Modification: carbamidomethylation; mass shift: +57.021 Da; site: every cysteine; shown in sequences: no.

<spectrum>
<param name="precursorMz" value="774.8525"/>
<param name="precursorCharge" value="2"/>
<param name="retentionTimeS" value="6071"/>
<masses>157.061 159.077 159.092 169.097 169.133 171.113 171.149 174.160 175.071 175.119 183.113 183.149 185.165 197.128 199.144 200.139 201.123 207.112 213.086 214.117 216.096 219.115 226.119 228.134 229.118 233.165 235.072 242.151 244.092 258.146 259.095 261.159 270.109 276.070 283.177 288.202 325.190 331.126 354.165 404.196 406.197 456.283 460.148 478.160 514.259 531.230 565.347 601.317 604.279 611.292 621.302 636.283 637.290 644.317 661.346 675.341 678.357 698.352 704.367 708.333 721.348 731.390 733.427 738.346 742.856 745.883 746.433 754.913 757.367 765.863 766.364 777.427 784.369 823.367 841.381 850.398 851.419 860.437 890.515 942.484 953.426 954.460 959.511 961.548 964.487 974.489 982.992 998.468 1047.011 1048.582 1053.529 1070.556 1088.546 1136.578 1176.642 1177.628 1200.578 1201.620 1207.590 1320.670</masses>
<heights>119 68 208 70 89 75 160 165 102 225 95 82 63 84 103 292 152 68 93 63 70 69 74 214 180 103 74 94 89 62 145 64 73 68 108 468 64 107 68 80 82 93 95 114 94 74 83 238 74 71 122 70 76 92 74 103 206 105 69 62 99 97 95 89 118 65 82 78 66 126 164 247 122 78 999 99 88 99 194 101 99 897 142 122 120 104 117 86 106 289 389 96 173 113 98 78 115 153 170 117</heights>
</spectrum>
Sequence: SSSSM[+15.9949]VLGYW[+31.9898]DIR [very likely, 90%]
PTMs: oxidation on M5 and dioxidation on W10 | Chemical formula: C66H101N17O24S | Theoretical neutral mass: 1547.6926 Da | Precursor error: -1.4 ppm | Explained intensity: 37% | Backbone bonds with an ion: 10 of 12 | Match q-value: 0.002
Assignments: 157.061 = b2-H2O, 159.092 = imm(W), 175.071 = b2, 175.119 = y1, 244.092 = b3-H2O, 288.202 = y2, 331.126 = b4-H2O, 478.160 = b5-H2O, 604.279 = y4-NH3, 621.302 = y4, 644.317 = y10(2+), 708.333 = b7, 742.856 = precursor-CH4SO(2+), 765.863 = precursor-H2O(2+), 766.364 = y5-H2O, 784.369 = y5, 823.367 = y6-H2O, 841.381 = y6, 954.460 = y7, 1053.529 = y8, 1136.578 = y9-CH4SO, 1200.578 = y9

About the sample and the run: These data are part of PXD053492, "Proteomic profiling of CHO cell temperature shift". The sample originates from Cricetulus griseus. The digesting enzyme was trypsin. The instrument was Orbitrap Eclipse, and the fragmentation method was HCD.